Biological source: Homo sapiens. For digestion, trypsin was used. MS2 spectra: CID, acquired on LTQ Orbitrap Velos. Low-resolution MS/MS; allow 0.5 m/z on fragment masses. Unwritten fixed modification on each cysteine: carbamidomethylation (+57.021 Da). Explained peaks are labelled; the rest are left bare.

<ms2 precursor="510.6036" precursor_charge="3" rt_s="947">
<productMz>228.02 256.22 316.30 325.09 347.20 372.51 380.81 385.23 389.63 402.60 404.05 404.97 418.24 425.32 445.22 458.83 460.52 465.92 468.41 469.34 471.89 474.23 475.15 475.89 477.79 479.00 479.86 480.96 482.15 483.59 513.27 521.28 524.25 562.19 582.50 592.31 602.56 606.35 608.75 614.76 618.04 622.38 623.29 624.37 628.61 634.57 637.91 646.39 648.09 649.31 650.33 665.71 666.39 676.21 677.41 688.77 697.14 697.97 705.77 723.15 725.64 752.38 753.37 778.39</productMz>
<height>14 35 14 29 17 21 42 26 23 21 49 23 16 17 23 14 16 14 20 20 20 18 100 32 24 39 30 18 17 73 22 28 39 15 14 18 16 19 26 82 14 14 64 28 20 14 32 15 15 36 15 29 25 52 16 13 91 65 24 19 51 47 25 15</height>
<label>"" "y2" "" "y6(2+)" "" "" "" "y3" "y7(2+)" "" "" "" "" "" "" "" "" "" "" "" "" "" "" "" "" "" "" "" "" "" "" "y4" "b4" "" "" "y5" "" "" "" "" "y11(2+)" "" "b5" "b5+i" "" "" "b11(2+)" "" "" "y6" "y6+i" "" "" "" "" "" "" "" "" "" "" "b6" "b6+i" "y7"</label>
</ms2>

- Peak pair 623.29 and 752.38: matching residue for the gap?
  The gap is 129.09, which matches glutamate (E), residue mass 129.04.

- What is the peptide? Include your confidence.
  R[Label:13C(6)15N(4)]EEVVEEGAK[Label:13C(6)15N(2)]EAR[Label:13C(6)15N(4)] (near certain, 99%)

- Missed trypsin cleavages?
  Zero.

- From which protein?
  Microtubule-associated protein 1A (MAP1A, P78559), residues 337 to 349.

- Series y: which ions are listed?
  y2, y3, y4, y5, y6, y7 and y11.